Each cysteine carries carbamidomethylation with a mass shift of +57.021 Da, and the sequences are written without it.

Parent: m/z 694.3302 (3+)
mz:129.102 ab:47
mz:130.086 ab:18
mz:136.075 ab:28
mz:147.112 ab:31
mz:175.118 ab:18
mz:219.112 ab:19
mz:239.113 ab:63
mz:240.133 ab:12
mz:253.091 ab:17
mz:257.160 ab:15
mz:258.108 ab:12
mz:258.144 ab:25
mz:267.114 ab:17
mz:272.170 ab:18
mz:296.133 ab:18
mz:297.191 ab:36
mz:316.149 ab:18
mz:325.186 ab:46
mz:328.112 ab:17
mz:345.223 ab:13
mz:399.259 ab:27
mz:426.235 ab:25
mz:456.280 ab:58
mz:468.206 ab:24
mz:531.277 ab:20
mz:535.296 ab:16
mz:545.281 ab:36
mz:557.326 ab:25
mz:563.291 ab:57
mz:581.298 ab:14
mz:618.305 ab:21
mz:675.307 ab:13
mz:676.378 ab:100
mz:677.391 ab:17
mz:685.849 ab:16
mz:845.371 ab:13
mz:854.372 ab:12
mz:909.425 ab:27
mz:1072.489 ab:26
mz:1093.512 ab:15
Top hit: EESIHDHAMERPAFGVQK, weak
What each peak is: y1-H2O 129.10, y1-NH3 130.09, y1 147.11, y2-H2O 257.16, y2-NH3 258.14, y6++ 325.19, b3-H2O 328.11, y12++ 685.85, b15-H2O++ 845.37, b15++ 854.37

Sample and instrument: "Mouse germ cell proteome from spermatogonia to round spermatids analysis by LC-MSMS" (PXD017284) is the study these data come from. The sample analysed here came from Mus musculus. Conditions of this sample: material: male germ cells; fraction: fraction 1. Proteolysis was carried out with trypsin. The peptide ions were fragmented by HCD; the mass spectrometer was Q Exactive HF.